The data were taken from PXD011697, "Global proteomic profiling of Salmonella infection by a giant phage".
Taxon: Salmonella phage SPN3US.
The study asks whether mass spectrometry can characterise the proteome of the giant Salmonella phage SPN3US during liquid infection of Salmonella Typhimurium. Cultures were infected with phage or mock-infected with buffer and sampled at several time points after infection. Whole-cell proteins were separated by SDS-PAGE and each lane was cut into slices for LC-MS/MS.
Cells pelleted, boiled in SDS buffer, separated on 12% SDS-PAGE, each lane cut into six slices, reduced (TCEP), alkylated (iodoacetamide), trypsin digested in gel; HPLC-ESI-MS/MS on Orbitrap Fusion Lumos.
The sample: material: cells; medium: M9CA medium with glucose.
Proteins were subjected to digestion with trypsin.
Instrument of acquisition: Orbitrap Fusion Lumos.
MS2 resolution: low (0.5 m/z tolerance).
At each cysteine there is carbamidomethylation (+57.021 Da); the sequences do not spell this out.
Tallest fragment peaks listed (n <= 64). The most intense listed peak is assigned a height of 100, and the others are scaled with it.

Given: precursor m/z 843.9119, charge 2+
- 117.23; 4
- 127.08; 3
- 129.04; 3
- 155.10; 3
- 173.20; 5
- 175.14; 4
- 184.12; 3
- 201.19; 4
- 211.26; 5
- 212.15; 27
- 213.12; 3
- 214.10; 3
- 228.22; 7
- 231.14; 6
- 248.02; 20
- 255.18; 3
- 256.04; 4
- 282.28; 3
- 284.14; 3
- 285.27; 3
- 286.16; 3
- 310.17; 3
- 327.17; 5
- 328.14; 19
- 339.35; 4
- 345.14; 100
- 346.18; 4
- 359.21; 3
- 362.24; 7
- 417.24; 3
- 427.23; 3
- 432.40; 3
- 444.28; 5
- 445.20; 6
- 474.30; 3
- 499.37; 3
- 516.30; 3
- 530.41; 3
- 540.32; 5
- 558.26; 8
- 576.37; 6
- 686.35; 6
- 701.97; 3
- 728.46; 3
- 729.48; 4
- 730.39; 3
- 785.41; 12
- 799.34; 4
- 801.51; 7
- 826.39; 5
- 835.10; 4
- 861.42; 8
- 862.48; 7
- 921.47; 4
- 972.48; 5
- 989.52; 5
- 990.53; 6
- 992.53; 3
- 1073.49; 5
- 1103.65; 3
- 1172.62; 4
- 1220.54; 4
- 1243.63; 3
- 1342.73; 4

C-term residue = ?
Aspartate, symbol D.

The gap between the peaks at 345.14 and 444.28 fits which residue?
That is a gap of 99.14, so it matches valine (V) (residue mass 99.07).

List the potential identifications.
SLDELKDGSQVAVPND 99%

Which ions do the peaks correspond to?
| m/z | ion |
|---|---|
| 173.20 | a2 |
| 201.19 | b2 |
| 231.14 | y2-17 |
| 248.02 | y2 |
| 327.17 | y3-18 |
| 328.14 | y3-17 |
| 345.14 | y3 |
| 417.24 | a4 |
| 444.28 | y4 |
| 445.20 | b4 |
| 540.32 | b5-18 |
| 558.26 | b5 |
| 686.35 | b6 |
| 801.51 | b7 |
| 1073.49 | b10 |
| 1172.62 | b11 |
| 1243.63 | b12 |
| 1342.73 | b13 |

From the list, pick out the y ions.
y2, y3 and y4.

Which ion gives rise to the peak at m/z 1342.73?
Assignment for m/z 1342.73: b13, i.e. the first 13 residues (SLDELKDGSQVAV), charge 1+.

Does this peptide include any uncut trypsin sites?
The chain stayed uncut after K6, which makes 1.